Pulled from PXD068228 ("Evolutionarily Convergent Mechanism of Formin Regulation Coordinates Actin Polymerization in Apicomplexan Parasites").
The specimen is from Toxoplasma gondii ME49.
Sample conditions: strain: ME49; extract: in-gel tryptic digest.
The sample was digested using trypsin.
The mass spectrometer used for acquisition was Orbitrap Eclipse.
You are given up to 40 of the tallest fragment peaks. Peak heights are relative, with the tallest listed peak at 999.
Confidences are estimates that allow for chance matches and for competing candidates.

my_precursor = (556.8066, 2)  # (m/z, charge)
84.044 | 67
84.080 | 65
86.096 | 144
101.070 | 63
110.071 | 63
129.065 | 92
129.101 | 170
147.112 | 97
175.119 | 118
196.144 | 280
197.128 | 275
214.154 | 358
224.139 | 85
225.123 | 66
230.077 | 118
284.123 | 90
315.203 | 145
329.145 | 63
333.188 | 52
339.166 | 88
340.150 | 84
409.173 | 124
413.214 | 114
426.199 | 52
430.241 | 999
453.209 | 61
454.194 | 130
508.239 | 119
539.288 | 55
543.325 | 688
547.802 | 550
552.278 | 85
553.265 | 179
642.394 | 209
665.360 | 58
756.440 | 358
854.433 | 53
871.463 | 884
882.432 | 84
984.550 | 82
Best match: QIDNVLPASR
How sure: 0.99
PTMs: none; Precursor error: +0.1 ppm; Cleavages seen: 8 of 9; Residues whose order the peaks leave open: A8-S9
What each peak is: 430.241 [y4] | 871.463 [y8] | 543.325 [y5] | 547.802 [parent-H2O 2+] | 756.440 [y7] | 214.154 [a2] | 642.394 [y6] | 553.265 [b5-NH3] | 86.096 [imm(L/I)] | 454.194 [b4-NH3] | 230.077 [internal-DN] | 175.119 [y1] | 413.214 [y4-NH3] | 339.166 [b3-H2O] | 224.139 [b2-H2O] | 552.278 [b5-H2O] | 340.150 [b3-NH3] | 984.550 [y9] | 84.044 [imm(Q-NH3)] | 225.123 [b2-NH3] | 329.145 [internal-DNV] | 101.070 [a1] | 453.209 [b4-H2O] | 665.360 [b6-H2O] | 854.433 [y8-NH3] | 333.188 [y3]